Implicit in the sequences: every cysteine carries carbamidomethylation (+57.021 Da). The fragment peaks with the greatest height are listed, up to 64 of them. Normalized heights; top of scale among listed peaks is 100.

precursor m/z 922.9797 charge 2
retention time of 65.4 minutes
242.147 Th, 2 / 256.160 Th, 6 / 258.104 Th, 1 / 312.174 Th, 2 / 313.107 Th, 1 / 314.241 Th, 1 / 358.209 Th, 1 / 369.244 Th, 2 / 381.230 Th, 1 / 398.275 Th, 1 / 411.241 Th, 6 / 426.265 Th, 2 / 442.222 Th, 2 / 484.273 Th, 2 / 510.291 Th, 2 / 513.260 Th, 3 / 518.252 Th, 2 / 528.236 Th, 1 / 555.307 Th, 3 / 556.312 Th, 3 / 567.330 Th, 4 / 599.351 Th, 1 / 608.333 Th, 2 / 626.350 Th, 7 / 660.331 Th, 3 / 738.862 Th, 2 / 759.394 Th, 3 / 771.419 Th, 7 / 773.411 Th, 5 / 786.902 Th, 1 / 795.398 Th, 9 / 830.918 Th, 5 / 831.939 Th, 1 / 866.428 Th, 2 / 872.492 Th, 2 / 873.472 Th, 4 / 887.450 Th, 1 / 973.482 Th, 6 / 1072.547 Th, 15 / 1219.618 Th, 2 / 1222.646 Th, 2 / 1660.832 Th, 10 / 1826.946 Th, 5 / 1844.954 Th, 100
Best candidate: IAALGEAFVSDGFGVVHR
Posterior probability: 99%
Monoisotopic mass: 1843.9581 Da
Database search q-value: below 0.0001
Residues the ladder does not order: S10-D11, G12-F13, G14-V15, H17-R18
Identified fragments: {"312.17": "y2+", "411.24": "y3+", "567.33": "y5+", "771.42": "y7+", "973.48": "y9+", "1072.55": "y10+", "1219.62": "y11+", "738.86": "y14++", "795.40": "y15++", "1660.83": "y16+", "830.92": "y16++", "866.43": "y17++", "256.16": "b3+", "369.24": "b4+", "426.27": "b5+", "555.31": "b6+", "626.35": "b7+", "773.41": "b8+", "872.49": "b9+", "786.90": "y15-NH3++", "608.33": "b7-H2O+", "398.28": "a5+", "1844.95": "precursor+", "242.15": "int. ALG", "258.10": "int. GEA"}

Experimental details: Digested with trypsin.